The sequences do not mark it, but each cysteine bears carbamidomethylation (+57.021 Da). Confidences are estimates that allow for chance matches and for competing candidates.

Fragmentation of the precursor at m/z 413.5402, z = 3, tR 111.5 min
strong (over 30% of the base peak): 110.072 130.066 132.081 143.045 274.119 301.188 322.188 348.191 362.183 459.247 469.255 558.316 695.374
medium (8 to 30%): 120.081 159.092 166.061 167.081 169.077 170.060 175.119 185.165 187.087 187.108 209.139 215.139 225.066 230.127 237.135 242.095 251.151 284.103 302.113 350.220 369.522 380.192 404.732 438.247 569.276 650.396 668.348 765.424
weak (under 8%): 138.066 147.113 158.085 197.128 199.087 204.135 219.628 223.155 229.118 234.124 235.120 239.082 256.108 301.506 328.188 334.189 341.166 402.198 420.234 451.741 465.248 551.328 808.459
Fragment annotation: [(110.072, "immonium H"), (120.081, "immonium F"), (159.092, "immonium W"), (175.119, "y1"), (209.139, "internal-HV-28"), (223.155, "internal-LH-28"), (230.127, "y3^2"), (237.135, "internal-HV"), (251.151, "internal-LH"), (274.119, "a2"), (284.103, "b2-18"), (302.113, "b2"), (322.188, "y2"), (348.191, "y5^2"), (350.220, "internal-LHV"), (362.183, "internal-ELH-18"), (380.192, "internal-ELH"), (404.732, "y6^2"), (459.247, "y3"), (469.255, "y7^2"), (558.316, "y4"), (695.374, "y5"), (808.459, "y6")]
Interpretation: DWELHVHFR
Match probability: 0.99
Modified residues: none
Elemental formula: C58H79N17O14
Theoretical neutral mass: 1237.5992 Da
Mass error: -0.4 ppm
Explained intensity: 62%
Bond coverage: 7 of 8
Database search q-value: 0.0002
From protein: Lectin, mannose binding 2 (LMAN2, A0A8V0YDP4)
Organism: Gallus gallus
Precursor neutral mass: 1237.599 Da
Residues whose order the peaks leave open: D1-W2

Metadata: A survey of the proteomes of about 100 taxonomically diverse organisms from all kingdoms of life (bacteria, archaea, protists, fungi, plants, animals), measured with one standardized workflow using a microstructured chromatography column. Eukaryotic digests were split into 8 high-pH reversed-phase fractions, while prokaryotes were measured as single runs. The data are used to compare proteome composition across species and to train peptide property prediction. Sample conditions: organism: Gallus gallus; fraction: high-pH fraction 7. Protease used: trypsin. Fragmentation by HCD; spectra measured on Q Exactive.